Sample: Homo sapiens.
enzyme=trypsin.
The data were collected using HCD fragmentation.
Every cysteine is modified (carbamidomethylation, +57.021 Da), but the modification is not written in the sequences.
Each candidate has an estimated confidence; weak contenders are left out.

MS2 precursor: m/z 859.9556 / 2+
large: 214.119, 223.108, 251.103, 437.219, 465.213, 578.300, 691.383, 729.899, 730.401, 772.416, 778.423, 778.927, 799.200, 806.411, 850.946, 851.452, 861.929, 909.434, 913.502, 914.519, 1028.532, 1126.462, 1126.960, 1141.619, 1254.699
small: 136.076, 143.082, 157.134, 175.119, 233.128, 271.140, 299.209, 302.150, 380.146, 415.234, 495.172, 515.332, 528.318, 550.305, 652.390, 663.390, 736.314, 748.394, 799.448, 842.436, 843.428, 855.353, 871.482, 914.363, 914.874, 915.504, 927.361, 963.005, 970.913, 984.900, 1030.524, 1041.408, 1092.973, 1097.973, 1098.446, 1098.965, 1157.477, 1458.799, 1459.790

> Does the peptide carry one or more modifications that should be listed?
Yes: deamidation on N7.

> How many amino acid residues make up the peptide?
14 residues long.

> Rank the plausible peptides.
YPGFLLN[Deamidated]NFHNLLR [99%]

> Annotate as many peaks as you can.
136.076,imm. Y
175.119,y1
233.128,a2
302.150,internal-PGF
415.234,internal-PGFL
437.219,a4
465.213,b4
515.332,y4
528.318,internal-PGFLL
550.305,a5
578.300,b5
652.390,y5
663.390,a6
691.383,b6
729.899,y12^2+
730.401,y12^2+ iso1
778.423,y13^2+
778.927,y13^2+ iso1
806.411,b7
850.946,prec-H2O^2+
851.452,prec-NH3^2+
913.502,y7
1028.532,y8
1141.619,y9
1254.699,y10
1458.799,y12
1459.790,y12 iso1

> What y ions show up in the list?
y1, y4, y5, y7, y8, y9, y10, y12 and y13.